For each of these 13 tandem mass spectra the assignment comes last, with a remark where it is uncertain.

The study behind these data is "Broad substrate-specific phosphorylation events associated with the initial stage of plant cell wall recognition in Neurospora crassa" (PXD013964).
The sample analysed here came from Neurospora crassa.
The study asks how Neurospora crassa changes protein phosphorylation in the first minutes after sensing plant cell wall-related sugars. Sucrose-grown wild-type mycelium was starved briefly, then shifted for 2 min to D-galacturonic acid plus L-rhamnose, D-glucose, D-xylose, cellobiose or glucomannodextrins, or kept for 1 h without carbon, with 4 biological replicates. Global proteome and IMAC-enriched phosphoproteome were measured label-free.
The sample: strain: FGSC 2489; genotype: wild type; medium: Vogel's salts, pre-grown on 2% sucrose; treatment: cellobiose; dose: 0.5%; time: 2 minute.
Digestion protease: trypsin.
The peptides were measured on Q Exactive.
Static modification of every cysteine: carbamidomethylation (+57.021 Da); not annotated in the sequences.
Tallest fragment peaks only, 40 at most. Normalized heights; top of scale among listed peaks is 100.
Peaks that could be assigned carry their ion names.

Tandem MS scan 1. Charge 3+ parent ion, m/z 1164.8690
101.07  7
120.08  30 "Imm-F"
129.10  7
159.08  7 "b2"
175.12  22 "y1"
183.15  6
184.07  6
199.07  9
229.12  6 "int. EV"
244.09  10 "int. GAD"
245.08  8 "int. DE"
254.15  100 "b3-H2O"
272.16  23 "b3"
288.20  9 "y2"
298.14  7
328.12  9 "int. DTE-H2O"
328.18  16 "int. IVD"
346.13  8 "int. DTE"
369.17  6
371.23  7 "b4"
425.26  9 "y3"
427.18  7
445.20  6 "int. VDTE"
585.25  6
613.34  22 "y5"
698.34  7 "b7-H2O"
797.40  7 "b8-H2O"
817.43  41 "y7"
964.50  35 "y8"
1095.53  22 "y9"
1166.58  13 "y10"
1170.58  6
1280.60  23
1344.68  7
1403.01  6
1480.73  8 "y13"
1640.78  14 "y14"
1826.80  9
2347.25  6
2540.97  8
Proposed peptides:
1. GTIVDTEVGADEFTMVADCSLNAMFGFSTHLR via the M+1 peak (high, 90%)
Formula: C150H231N39O51S3 | Bond coverage: 13 of 31 | Taxon: Neurospora crassa

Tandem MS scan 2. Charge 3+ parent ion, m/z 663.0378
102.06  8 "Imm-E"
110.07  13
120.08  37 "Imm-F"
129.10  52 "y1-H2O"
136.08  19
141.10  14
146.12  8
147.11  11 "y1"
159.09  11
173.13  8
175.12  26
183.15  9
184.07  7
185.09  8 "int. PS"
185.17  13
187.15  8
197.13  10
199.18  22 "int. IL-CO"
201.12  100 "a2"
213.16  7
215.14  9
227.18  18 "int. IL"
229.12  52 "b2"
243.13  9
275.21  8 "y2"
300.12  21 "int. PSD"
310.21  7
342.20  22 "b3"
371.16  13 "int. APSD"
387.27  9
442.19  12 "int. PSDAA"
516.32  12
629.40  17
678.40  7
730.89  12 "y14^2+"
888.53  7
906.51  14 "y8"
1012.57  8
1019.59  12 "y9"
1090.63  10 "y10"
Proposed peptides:
1. DILLAPSDAALNEFAGLKK via the M+1 peak (high, 90%)
Formula: C90H148N22O28 | Bond coverage: 8 of 18 | Taxon: Neurospora crassa

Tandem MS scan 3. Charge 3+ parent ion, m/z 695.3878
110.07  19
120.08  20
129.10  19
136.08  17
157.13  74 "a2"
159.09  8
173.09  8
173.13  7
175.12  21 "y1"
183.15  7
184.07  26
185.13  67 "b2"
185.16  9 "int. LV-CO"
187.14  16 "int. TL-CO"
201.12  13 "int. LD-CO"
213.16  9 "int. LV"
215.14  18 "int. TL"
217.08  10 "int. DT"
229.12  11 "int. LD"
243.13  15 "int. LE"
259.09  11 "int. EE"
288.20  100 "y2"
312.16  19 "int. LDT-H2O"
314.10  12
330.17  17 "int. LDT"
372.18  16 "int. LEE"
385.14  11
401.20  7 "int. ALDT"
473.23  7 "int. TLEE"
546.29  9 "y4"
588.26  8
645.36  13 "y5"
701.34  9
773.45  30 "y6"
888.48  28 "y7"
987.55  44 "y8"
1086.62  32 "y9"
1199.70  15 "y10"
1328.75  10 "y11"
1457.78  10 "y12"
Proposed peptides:
1. IALDTLEELVVDKVE[Methyl]DLR (low, 60%)
2. IALDTLEELVVDKVED[Methyl]LR (very low, 25%)
Too few site-determining ions to place the modification firmly.
Taxon: Neurospora crassa

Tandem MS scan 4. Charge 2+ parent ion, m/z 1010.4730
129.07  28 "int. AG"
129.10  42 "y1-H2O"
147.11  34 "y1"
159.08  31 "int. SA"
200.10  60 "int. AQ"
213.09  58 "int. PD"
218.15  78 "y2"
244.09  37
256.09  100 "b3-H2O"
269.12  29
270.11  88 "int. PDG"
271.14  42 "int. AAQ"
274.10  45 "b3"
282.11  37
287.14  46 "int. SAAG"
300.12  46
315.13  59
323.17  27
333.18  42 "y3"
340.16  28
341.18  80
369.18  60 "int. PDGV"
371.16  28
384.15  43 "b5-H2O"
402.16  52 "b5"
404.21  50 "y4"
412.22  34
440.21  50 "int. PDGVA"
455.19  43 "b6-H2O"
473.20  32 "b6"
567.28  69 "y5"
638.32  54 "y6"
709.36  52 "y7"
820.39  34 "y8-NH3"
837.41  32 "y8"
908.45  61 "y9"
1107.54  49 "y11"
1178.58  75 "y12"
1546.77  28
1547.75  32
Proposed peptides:
1. DSAAGAPDGVAAQAQAAYADAK via the M+1 peak (very high, 99%)
Formula: C84H131N25O33 | Bond coverage: 14 of 21 | Taxon: Neurospora crassa

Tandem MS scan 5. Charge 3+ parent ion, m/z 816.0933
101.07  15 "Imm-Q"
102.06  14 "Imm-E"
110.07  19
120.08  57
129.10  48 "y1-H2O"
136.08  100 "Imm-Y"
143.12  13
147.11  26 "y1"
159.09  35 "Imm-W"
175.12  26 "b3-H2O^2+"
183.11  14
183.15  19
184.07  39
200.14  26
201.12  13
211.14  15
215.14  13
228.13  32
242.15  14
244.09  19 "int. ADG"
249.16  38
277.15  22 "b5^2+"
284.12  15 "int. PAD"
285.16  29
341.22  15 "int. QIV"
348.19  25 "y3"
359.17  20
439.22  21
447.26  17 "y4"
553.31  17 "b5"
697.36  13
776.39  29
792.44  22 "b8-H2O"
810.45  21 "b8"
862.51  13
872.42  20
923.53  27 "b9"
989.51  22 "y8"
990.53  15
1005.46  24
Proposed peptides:
1. RIPADGLSIYAEGIWDQIVSNK via the M+1 peak (high, 90%)
Formula: C110H173N29O34 | Bond coverage: 7 of 21 | Taxon: Neurospora crassa

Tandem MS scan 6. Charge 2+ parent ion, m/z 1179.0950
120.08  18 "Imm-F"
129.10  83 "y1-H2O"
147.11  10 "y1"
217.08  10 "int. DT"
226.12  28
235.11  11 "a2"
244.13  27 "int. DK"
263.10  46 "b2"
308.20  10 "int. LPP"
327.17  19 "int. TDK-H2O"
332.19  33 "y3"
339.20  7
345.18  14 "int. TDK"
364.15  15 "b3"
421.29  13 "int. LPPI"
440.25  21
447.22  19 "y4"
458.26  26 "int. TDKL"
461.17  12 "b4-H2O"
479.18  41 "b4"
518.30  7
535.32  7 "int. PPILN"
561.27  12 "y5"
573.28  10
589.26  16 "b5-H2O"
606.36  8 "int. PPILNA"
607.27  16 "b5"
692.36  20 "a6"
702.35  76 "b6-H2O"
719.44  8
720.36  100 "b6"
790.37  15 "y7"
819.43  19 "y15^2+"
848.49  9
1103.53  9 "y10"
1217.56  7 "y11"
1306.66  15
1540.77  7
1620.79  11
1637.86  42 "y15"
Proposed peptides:
1. FDTDKLPPILNALETQNN[Deamidated]GQK (very high, 98%)
Formula: C103H165N27O36 | Bond coverage: 12 of 20 | Taxon: Neurospora crassa

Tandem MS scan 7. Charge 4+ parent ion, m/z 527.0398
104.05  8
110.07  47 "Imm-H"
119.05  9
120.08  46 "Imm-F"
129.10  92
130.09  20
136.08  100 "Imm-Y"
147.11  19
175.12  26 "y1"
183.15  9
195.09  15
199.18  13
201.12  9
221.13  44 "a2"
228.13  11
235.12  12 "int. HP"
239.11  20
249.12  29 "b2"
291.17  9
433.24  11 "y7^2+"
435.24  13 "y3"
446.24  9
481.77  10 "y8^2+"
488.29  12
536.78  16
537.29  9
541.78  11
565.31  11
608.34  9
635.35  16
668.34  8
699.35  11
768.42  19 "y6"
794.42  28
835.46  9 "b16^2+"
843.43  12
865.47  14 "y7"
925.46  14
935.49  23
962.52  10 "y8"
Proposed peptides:
1. TFILGPSKPSNPPPVHPYR via the M+1 peak (high, 90%)
Formula: C99H150N26O25 | Bond coverage: 6 of 18 | Taxon: Neurospora crassa

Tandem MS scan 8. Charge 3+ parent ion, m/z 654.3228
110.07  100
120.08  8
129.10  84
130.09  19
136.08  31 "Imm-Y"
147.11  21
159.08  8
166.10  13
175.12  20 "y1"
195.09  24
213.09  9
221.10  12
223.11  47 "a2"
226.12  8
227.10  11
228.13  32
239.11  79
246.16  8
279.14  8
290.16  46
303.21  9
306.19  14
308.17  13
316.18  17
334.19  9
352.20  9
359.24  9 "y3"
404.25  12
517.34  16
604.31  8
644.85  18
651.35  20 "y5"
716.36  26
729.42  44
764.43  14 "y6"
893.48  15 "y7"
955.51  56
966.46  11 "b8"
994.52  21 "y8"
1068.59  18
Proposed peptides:
1. SYKETNDKTELYEALR via the M+1 peak (low, 60%)
2. SYKETN[Deamidated]DKTELYEALR (very low, 30%)
Either deamidation, or the instrument picked a heavier isotope.
Taxon: Neurospora crassa

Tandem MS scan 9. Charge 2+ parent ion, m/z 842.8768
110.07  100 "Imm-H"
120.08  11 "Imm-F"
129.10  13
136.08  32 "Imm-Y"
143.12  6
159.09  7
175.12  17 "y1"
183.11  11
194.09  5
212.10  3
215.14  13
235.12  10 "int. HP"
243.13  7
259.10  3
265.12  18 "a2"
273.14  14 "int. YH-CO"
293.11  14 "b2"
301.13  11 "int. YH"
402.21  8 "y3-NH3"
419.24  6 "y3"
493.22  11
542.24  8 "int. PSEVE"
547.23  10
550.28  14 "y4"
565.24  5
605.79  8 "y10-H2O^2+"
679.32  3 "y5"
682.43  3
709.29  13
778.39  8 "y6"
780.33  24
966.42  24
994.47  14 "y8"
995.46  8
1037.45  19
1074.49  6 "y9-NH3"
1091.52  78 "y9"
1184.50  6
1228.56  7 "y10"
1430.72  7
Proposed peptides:
1. EYYHPSEVEMPFR via the M+1 peak (very high, 99%)
Formula: C77H106N18O23S | Bond coverage: 9 of 12 | Taxon: Neurospora crassa

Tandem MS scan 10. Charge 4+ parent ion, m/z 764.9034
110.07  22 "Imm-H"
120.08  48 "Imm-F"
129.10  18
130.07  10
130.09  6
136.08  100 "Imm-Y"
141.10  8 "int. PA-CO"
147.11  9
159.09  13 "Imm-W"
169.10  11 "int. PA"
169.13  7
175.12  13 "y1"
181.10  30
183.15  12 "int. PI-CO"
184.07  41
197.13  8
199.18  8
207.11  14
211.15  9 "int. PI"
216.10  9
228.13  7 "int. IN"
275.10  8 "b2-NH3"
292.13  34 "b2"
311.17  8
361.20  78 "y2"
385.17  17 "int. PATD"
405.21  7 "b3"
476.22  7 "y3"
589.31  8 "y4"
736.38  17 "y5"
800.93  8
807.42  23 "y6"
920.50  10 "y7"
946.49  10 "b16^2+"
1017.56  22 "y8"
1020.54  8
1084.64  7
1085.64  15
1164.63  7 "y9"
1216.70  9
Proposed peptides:
1. YQIINVWRPISHPATDFPLAFIDWR via the M+1 peak (high, 90%)
Formula: C147H211N37O35 | Bond coverage: 11 of 24 | Taxon: Neurospora crassa

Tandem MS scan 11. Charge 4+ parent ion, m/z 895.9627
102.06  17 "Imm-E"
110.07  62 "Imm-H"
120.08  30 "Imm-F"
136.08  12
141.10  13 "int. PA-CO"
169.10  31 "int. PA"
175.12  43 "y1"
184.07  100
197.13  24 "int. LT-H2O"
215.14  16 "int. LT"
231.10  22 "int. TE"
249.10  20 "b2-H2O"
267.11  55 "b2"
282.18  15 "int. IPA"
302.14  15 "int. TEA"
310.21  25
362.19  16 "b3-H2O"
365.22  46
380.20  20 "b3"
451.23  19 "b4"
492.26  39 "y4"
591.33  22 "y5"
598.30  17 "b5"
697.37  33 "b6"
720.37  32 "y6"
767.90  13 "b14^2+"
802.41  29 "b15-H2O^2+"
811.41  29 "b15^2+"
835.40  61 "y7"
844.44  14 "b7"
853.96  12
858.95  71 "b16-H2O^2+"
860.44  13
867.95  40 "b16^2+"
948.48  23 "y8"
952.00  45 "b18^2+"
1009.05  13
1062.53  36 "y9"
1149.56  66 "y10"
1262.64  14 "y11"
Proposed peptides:
1. HEIAFVFGQLSHPASIPALTEALSNLDEVSMVR via the M+2 peak (very high, 99%)
Formula: C160H252N42O49S | Bond coverage: 19 of 32 | Taxon: Neurospora crassa

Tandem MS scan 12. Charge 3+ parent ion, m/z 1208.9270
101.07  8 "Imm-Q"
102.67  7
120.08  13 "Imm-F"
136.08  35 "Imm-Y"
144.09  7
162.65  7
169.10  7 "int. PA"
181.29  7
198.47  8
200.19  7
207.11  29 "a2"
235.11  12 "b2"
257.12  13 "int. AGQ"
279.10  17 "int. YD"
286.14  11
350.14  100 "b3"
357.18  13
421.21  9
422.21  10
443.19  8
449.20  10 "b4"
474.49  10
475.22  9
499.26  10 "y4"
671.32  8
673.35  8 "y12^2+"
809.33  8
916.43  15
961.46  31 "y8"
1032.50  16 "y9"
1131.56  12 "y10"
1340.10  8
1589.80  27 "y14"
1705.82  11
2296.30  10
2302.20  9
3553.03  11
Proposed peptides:
1. AYDVAGQISPAETFQELVDPFTLVAGYLESQHK via the M+1 peak (very low, 25%)
2. AYDVAGQ[Deamidated]ISPAETFQELVDPFTLVAGYLESQHK (very low, 15%)
3. AYDVAGQISPAETFQ[Deamidated]ELVDPFTLVAGYLESQHK (very low, 15%)
Either deamidation, or the instrument picked a heavier isotope.

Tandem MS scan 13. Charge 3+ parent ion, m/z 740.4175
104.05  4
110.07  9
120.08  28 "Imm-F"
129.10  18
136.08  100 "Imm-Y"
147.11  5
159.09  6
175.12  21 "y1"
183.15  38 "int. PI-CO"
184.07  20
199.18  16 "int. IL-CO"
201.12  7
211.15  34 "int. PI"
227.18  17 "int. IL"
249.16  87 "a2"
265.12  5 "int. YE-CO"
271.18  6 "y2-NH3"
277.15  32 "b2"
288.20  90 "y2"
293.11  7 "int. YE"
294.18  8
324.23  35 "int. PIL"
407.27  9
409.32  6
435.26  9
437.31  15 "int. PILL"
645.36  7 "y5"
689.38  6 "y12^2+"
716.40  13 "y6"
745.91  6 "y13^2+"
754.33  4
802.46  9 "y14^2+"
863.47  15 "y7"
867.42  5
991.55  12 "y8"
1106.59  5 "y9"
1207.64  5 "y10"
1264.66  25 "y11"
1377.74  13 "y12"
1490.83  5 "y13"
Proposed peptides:
1. LYEPILLLGTDKFAE[Methyl]VDIR (low, 60%)
2. LYEPILLLGTDKFAEVD[Methyl]IR (very low, 25%)
Too few site-determining ions to place the modification firmly.
Taxon: Neurospora crassa